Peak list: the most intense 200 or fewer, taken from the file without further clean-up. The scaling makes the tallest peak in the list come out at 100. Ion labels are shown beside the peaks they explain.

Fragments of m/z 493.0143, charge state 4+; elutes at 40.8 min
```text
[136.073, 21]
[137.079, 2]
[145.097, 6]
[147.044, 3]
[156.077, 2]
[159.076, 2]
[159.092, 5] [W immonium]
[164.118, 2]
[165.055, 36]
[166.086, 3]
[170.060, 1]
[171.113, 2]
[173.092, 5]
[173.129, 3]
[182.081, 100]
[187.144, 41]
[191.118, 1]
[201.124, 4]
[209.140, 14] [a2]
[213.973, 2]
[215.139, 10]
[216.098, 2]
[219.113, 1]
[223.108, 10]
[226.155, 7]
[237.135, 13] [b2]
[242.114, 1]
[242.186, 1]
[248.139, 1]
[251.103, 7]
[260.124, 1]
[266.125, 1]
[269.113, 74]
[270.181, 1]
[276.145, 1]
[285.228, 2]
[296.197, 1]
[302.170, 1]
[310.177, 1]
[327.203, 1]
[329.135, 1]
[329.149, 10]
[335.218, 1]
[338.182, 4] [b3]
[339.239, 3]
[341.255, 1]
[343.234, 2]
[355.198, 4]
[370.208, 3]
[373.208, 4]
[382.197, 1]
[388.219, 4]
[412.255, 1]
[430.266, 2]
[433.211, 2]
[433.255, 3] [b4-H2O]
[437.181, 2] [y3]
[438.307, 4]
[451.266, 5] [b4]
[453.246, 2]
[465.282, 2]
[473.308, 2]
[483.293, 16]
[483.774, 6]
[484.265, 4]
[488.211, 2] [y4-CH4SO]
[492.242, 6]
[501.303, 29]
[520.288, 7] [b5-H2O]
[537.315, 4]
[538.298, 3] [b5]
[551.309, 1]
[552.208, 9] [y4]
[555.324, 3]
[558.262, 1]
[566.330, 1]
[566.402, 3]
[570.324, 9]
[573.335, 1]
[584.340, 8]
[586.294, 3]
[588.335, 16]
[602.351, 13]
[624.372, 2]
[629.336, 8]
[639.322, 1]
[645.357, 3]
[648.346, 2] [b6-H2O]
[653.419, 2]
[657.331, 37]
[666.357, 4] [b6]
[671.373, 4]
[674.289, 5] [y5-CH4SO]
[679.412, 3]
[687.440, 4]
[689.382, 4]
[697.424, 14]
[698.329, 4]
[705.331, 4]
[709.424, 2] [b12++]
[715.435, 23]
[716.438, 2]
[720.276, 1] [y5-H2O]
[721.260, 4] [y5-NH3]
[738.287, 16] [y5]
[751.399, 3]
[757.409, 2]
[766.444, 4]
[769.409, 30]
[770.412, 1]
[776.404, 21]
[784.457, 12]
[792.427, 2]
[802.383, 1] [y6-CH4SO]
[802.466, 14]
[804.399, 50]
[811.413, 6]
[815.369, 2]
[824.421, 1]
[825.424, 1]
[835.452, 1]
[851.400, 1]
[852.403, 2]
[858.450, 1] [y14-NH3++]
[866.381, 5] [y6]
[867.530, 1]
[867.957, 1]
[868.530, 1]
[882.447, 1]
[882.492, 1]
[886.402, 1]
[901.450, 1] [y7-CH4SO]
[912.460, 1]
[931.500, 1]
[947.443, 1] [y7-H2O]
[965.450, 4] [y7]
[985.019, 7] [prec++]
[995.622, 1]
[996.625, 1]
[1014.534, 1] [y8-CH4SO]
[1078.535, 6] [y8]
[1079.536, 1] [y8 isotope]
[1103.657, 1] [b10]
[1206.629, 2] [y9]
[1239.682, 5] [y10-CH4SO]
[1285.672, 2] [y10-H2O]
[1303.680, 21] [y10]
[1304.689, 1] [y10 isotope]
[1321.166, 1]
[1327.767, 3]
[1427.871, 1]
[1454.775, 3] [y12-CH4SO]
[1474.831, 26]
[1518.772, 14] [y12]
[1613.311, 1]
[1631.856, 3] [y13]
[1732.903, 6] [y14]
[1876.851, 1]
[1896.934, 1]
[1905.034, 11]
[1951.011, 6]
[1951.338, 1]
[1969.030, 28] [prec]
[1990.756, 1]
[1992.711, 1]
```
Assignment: HVTLSQPKIVKWDRDM[Oxidation], probability 99%
Precursor error: +1.5 ppm | Intensity explained: 20% | Bonds covered: 12 of 15 | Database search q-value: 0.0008 | Protein: Beta-2-microglobulin (B2M, P61769) | Residues: 104-119
Likely co-fragmented peptide: TIKSATISY (2+), giving y1 182.081, b2 215.139, y2 269.113, b3 343.234, y3 382.197, b4 430.266, b5 501.303, b6 602.351, b7 715.435, y7 769.409, b8 802.466, y8 882.492

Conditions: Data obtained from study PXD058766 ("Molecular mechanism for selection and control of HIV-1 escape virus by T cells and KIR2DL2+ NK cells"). The study covers Homo sapiens and Human immunodeficiency virus 1. Recorded for this sample: strain: CD4.221-C*12:02; material: B lymphoblastoid cells; treatment: HIV-1 NL4-3 PolV472A infection; genotype: virus Pol V472A mutant; time: 3 days post infection; extract: HLA class I peptides (W6/32 immunoprecipitation); fraction: odd fraction pool. Enzyme field: none; sample not digested. The experiment used Q Exactive HF as its mass spectrometer.